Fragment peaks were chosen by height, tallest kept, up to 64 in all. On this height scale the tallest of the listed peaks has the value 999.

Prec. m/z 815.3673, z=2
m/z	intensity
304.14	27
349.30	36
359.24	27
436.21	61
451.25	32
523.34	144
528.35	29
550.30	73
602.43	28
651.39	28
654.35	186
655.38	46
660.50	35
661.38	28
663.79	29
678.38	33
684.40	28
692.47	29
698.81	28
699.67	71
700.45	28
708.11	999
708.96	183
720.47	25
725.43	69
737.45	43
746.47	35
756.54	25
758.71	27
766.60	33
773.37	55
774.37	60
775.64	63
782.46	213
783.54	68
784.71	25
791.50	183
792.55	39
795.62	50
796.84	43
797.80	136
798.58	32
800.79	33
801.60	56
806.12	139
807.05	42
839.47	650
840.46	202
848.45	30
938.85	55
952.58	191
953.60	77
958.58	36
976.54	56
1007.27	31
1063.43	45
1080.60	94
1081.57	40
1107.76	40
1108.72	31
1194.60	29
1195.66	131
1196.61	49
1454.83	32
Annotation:
y3: 349.30
y4: 436.21
y5: 523.34
y6: 654.35
y7: 725.43
y8: 782.46
y9: 839.47
y10: 952.58
y11: 1080.60
y12: 1195.66
y14++: 737.45
b3: 304.14
b5: 550.30
b6: 678.38
b7: 791.50
b8: 848.45
b10: 976.54
b12: 1194.60
b6-H2O: 660.50
b7-H2O: 773.37
b7-NH3: 774.37
b10-H2O: 958.58
precursor-H2O++: 806.12
y6 13C: 655.38
y8 13C: 783.54
b7 13C: 792.55
y9 13C: 840.46
y10 13C: 953.60
y11 13C: 1081.57
y12 13C: 1196.61
Match: VGFMDQLGGAMSSSSR
Estimated probability: 99%
Other candidates: -
PTMs: none
Formula: C66H108N20O24S2
Monoisotopic mass: 1628.7287 Da
Mass error: -5.3 ppm
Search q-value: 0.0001
Order not fixed by the main ion series: V1-G2, S14-R16

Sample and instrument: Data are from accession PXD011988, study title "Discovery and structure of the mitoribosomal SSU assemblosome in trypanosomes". Sample organism: Trypanosoma brucei brucei TREU927. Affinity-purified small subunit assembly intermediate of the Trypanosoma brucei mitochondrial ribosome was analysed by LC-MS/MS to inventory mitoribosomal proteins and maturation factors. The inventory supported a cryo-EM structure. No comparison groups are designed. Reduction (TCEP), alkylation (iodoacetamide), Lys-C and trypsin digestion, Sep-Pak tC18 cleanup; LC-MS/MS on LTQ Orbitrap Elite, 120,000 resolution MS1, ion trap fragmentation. Recorded for this sample: strain: TREU927; material: affinity-purified mitoribosomal small subunit assembly intermediate. The protease used was trypsin. The peptides were measured on LTQ Orbitrap Elite. Fragment tolerance: 0.5 m/z.